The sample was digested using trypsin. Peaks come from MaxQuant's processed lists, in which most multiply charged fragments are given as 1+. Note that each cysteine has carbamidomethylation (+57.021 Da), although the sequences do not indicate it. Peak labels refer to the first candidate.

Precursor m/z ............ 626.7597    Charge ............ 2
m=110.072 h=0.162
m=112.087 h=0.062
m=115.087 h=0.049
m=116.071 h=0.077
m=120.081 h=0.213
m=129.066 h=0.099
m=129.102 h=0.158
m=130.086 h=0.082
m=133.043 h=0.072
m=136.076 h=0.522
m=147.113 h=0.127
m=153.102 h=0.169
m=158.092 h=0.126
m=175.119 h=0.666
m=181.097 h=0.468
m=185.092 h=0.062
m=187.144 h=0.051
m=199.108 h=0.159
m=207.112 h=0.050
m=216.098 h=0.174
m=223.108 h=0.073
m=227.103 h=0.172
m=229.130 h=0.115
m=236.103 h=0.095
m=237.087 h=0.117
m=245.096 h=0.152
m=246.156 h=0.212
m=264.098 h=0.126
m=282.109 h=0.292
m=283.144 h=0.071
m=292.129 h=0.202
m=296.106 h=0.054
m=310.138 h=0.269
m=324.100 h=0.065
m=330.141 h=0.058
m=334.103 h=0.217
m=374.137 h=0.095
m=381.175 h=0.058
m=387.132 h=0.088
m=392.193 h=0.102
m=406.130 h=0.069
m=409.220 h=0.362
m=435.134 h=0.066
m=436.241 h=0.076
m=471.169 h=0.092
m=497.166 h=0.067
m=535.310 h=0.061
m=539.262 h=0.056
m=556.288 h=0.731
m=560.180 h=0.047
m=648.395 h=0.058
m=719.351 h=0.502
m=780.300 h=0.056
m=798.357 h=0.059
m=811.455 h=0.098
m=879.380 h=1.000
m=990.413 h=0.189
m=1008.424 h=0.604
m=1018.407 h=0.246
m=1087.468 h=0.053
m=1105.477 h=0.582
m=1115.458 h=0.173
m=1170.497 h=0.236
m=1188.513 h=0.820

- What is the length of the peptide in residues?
  Its length is 9 residues.

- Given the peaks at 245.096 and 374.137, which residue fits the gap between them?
  Delta = 129.041; match: glutamate (E) (residue mass 129.043).

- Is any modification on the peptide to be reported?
  Yes, the peptide carries oxidation on M1.

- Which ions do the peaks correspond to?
  y1 +R 175.119
y2 +A 246.156
y3 +Y 409.220
y4 +F 556.288
y5 +Y 719.351
y6 +C 879.380
y7 +E 1008.424
y8 +P 1105.477
b2 +M(+15.99)P 245.096
b3 +E 374.137
y1-NH3 158.092
y2-NH3 229.130
y3-NH3 392.193
y4-NH3 539.262
y7-H2O 990.413
y8-H2O 1087.468
b2-CH4SO 181.097
b3-CH4SO 310.138
b6-CH4SO 780.300
internal PE-CO 199.108
internal PE 227.103
internal CY-CO 296.106
internal CY 324.100
internal PEC 387.132
internal CYF 471.169
imm R-NH3 112.087
imm F 120.081
imm C(cam) 133.043
imm Y 136.076

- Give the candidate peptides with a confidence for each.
  M(+15.99)PECYFYAR
Conf.: firm
Competing matches: none close

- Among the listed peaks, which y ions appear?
  y1, y2, y3, y4, y5, y6, y7 and y8.

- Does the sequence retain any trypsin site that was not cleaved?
  None present.

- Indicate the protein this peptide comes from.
  Cleavage and polyadenylation specificity factor subunit 4 (LOC118272779, A0A2H1WR44, Spodoptera frugiperda), residues 94 to 102 (other genes whose proteins hold it: 1).

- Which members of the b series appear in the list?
  b2 and b3.